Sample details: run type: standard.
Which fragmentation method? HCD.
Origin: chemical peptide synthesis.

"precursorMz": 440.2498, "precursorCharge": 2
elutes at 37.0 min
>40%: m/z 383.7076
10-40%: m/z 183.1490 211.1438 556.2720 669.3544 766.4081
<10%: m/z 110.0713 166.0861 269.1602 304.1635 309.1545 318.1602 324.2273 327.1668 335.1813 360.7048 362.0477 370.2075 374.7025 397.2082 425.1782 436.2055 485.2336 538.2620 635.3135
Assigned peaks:
269.16	y2 +HL
370.21	y3 +T
485.23	y4 +D
556.27	y5 +A
669.35	y6 +I
335.18	y6(2+)
766.41	y7 +P
383.71	y7(2+)
211.14	b2 +IP
324.23	b3 +I
374.70	b7(2+)
538.26	y5-H2O
183.15	a2
397.21	internal PIAD
425.18	internal ADTH
635.31	internal PIADTH
110.07	imm(H)
Peptide: IPIADTHL
Posterior probability: 0.99
Formula: C40H66N10O12 | Calculated monoisotopic mass: 878.4862 Da | Neutral mass: 878.485 Da | Residues the ladder does not order: none